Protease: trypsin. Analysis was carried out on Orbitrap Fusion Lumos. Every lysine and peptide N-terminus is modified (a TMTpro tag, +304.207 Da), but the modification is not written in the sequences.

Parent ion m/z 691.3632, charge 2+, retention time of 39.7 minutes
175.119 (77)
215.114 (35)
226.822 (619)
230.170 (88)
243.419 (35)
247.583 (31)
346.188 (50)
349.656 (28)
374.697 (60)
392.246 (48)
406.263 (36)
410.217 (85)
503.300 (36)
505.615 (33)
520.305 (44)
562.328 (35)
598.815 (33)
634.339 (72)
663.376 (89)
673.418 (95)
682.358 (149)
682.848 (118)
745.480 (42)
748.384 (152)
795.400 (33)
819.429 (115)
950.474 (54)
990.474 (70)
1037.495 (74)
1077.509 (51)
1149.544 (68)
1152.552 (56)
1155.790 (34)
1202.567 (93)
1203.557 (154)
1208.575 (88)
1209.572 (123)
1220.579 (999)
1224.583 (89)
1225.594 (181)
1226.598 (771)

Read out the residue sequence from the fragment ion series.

Precursor m/z = 691.3632, charge = 2+, neutral mass = 1380.712 Da.

Series: b; read from: N-terminus; start: a proton (1.007):
b1 392.246: +391.239 = S with the terminal +304.21
b2 520.305: +128.059 = Q
b3 634.339: +114.034 = N
b 748.384: +114.045 = maybe N, or G + G
b 819.429: +71.045 = A
b 950.474: +131.045 = M
b 1037.495: +87.021 = S
Whole peptide (MH+, less water) minus the last b ion: 326.21 = a gap of unknown composition

Partial sequence: SQN<114.045>AMS<326.21>.

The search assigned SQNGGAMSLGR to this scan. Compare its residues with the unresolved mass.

114.045: GG, 114.043 by calculation
326.21: LGR, 326.207 by calculation
Peptide mass: 1380.710 Da (calculated).

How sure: secure
Labelled peaks: 748.384 [b5], 682.358 [precursor-H2O^2], 682.848 [precursor-NH3^2], 819.429 [b6], 175.119 [y1], 1037.495 [b8], 634.339 [b3], 990.474 [y10], 374.697 [y8^2], 950.474 [b7], 346.188 [y7^2], 392.246 [b1], 520.305 [b2], 215.114 [y2-NH3]